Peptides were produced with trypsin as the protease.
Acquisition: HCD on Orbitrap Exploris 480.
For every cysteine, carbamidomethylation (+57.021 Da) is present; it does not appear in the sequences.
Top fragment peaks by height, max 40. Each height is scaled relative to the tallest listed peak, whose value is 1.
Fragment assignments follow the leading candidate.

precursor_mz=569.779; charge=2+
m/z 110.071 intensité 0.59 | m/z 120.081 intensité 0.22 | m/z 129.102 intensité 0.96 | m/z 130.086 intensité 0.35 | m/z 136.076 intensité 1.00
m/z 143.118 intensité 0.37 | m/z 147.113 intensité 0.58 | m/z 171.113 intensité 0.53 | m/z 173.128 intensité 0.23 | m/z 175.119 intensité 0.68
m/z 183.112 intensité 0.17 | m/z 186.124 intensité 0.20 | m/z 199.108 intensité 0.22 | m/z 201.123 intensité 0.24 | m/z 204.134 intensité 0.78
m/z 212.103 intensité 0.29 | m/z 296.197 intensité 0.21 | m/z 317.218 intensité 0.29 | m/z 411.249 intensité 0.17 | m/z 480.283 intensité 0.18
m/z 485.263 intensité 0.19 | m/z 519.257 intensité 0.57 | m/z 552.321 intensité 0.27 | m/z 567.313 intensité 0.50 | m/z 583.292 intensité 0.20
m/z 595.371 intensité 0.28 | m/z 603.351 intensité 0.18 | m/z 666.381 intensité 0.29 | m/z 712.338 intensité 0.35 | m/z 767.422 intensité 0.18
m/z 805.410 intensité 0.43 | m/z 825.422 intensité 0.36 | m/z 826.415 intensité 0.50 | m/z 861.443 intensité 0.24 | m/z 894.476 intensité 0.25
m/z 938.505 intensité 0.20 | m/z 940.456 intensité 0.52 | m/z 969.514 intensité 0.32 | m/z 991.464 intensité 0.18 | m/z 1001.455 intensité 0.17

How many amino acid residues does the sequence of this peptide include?
Its length is 10 residues.

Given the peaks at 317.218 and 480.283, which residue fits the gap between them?
The difference is 163.065, which corresponds to tyrosine (Y), residue mass 163.063.

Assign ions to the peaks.
147.11: y1 +K
204.13: y2 +G
317.22: y3 +L
480.28: y4 +Y
567.31: y5 +S
666.38: y6 +V
826.42: y7 +C
940.46: y8 +N
519.26: y9++ +P
199.11: b2 +TP
129.10: y1-H2O
130.09: y1-NH3
186.12: y2-H2O
171.11: a2
212.10: int. PN
136.08: imm. Y

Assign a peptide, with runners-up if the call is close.
- TPNCVSYLGK, very high
Looks chimeric with: VTLLEGDHVR, 2+, precursor 569.81. Ions: y1 175.12, b2 201.12, y3 411.25, y5 583.29, y6 712.34, y7 825.42, y8 938.51